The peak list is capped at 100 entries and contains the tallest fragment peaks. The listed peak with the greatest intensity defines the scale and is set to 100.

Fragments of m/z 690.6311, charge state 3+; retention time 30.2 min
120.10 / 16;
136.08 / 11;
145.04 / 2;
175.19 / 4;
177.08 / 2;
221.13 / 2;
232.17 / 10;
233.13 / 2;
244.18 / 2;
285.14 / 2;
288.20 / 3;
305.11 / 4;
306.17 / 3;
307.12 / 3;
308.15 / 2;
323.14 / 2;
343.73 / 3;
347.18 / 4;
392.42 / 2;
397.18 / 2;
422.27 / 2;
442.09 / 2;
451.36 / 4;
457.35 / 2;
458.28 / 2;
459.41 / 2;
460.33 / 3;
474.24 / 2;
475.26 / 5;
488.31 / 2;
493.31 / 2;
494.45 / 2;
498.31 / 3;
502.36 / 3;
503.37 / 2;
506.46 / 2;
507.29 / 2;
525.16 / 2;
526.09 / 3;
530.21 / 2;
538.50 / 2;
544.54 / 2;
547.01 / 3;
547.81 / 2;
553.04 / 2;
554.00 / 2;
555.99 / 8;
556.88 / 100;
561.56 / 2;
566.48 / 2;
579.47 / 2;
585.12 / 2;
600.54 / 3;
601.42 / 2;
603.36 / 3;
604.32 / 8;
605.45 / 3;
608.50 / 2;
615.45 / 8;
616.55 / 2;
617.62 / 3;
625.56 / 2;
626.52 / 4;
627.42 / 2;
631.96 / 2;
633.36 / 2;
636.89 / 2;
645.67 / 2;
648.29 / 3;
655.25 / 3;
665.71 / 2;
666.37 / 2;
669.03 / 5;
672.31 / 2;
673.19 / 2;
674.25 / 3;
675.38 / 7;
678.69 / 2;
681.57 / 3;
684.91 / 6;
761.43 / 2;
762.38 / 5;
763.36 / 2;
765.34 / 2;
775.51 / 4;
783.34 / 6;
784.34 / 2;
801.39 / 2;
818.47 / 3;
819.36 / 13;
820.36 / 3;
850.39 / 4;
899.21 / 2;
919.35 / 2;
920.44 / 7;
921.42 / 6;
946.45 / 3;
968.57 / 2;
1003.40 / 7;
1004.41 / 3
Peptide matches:
- TGHTEEAGYGFTGSAEQN(+0.98)GR (confidence 90%)
Chemical formula: C85H124N26O35
Monoisotopic mass: 2068.8722 Da
Stretches of unproven order: T1-E6, A7-G8
Fragment assignments: 175.19 y(1); 232.17 y(2); 347.18 y(3); 475.26 y(4); 604.32 y(5); 675.38 y(6); 762.38 y(7); 819.36 y(8); 920.44 y(9); 655.25 b(6); 783.34 b(8); 946.45 b(9); 1003.40 b(10); 502.36 b(10)++; 765.34 b(8)-H2O; 120.10 Imm-F; 136.08 Imm-Y; 605.45 y(5) M+1; 763.36 y(7) M+1; 784.34 b(8) M+1; 820.36 y(8) M+1; 1004.41 b(10) M+1

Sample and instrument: The study's record names Rhizobium sp. Leaf68 and Sphingomonas sp. Leaf257. Digestion protease: trypsin. Run on Orbitrap Fusion, fragmented with HCD. Expect fragment mass errors of up to 0.5 m/z.